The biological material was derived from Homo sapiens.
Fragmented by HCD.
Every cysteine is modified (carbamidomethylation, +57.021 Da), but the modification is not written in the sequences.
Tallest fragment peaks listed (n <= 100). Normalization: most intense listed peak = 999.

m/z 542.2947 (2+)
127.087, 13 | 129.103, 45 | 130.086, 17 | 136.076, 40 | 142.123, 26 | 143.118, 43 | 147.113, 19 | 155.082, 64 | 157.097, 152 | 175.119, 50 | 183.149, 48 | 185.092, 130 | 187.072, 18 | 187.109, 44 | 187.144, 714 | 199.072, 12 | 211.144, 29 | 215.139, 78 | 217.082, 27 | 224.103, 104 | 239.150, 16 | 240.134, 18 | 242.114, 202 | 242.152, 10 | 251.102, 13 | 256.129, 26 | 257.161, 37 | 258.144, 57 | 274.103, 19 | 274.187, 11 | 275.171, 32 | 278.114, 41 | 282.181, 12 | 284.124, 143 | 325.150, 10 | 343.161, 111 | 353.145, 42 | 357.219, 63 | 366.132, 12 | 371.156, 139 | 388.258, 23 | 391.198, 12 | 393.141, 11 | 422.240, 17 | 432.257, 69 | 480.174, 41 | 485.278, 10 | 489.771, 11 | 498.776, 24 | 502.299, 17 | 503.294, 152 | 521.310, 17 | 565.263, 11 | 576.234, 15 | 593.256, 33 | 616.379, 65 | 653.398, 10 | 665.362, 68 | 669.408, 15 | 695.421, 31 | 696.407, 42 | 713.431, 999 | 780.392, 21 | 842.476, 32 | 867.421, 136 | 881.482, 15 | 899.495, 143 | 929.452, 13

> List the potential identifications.
SPGEPLAGTVR (prob. 0.99)

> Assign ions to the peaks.
713.431: y7+
242.114: b3+
157.097: a2+
503.294: y5+
284.124: internal PGE
899.495: y9+
371.156: b4+
185.092: b2+
343.161: a4+
224.103: b3-H2O+
432.257: y4+
616.379: y6+
155.082: internal PG
357.219: y7++
258.144: internal GTV
175.119: y1+
183.149: internal PL-CO
696.407: y7-NH3+
353.145: b4-H2O+
257.161: y2-NH3+
842.476: y8+
695.421: y7-H2O+
211.144: internal PL
498.776: y10++
240.134: internal GTV-H2O
187.072: internal GE
881.482: y9-H2O+
127.087: internal PG-CO
282.181: internal PLA
489.771: y10-H2O++
274.187: y2+
242.152: internal LAG

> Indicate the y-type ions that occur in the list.
y1, y2, y4, y5, y6, y7, y8, y9 and y10.